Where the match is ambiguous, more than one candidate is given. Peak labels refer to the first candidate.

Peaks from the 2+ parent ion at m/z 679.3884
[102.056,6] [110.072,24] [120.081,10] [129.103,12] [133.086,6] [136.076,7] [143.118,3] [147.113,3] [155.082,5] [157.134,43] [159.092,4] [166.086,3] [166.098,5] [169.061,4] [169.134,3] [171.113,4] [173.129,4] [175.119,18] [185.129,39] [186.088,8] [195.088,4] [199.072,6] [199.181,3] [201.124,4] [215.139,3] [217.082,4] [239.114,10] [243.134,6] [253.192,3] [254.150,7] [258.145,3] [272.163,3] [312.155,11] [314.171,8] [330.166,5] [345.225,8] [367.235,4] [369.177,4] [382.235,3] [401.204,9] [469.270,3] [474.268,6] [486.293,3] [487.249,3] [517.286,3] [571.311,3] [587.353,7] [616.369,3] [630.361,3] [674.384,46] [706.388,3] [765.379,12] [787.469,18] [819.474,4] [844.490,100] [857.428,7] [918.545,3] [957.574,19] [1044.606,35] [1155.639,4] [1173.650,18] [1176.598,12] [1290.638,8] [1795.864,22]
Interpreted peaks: 102.056 = imm. E; 143.118 = int(LG-CO); 157.134 = a(2); 171.113 = int(LG); 173.129 = int(SL-CO); 175.119 = y(1); 185.129 = b(2); 199.072 = int(ES-H2O); 201.124 = int(SL); 215.139 = int(LE-CO); 217.082 = int(ES); 243.134 = int(LE); 258.145 = int(SLG); 312.155 = int(LES-H2O); 314.171 = b(3); 330.166 = int(LES); 345.225 = y(3); 401.204 = b(4); 474.268 = y(4); 571.311 = b(6); 587.353 = y(5); 674.384 = y(6); 787.469 = y(7); 844.490 = y(8); 957.574 = y(9); 1044.606 = y(10); 1155.639 = y(11)-H2O; 1173.650 = y(11)
Assignment: ALESLGISLEAVR, secure
Chemical formula: C59H104N16O20 | Calculated monoisotopic mass: 1356.7613 Da | Explained intensity: 66% | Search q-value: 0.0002 | From protein: ATP-dependent Clp protease ATP-binding subunit ClpC1 (clpC4, A0ABY3Z1N9) | Organism: Streptomyces rimosus | Neutral mass: 1356.762 Da | Stretches of unproven order: A1-L2, A11-V12

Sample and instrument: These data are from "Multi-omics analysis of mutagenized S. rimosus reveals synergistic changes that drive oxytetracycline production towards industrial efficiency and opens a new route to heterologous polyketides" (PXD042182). The sample was sourced from Streptomyces rimosus subsp. rimosus. Experimental condition: material: cells. The protease here was trypsin. Tandem mass spectra were obtained on Q Exactive HF. Fragment m/z values are singly charged equivalents where a charge could be assigned, and as recorded otherwise.